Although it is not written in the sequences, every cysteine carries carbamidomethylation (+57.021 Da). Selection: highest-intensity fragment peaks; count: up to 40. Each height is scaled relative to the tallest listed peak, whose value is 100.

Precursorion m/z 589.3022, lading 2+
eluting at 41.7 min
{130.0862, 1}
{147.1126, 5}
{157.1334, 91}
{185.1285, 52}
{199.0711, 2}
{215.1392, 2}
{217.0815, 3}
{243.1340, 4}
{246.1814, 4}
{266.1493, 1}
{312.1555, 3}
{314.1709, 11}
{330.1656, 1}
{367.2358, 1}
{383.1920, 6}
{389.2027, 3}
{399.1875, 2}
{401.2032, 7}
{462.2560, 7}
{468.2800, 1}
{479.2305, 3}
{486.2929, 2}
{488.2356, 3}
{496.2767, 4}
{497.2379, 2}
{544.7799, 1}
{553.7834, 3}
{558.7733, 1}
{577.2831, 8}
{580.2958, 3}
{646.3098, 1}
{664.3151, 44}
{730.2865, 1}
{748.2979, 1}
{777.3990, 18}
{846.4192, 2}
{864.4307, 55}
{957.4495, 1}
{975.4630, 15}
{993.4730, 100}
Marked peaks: y1 = 147.1126 | y2 = 246.1814 | y4 = 462.2560 | y5 = 577.2831 | y6 = 664.3151 | y7 = 777.3990 | y7^2+ = 389.2027 | y8 = 864.4307 | y9 = 993.4730 | y9^2+ = 497.2379 | y10^2+ = 553.7834 | b2 = 185.1285 | b3 = 314.1709 | b4 = 401.2032 | y1-17 = 130.0862 | y6-18 = 646.3098 | y8-18 = 846.4192 | y9-18 = 975.4630 | y9-18^2+ = 488.2356 | y10-18^2+ = 544.7799 | b4-18 = 383.1920 | b5-18 = 496.2767 | a2 = 157.1334 | precursor-18^2+ = 580.2958 | ES-18 internal = 199.0711 | IE-28 internal = 215.1392 | ES internal = 217.0815 | IE internal = 243.1340 | IES-18 internal = 312.1555 | IES internal = 330.1656
Assignment: AIESLSDSEVK (prob. 0.99)
PTMs: none; Monoisotopic mass: 1176.5874 Da; Measured neutral mass: 1176.590 Da; Stretches of unproven order: S8-E9

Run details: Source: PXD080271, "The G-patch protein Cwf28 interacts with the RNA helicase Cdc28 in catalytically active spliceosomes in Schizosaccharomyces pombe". Sample from Schizosaccharomyces pombe. Digested with trypsin. The instrument was LTQ Orbitrap Elite, and the fragmentation method was HCD.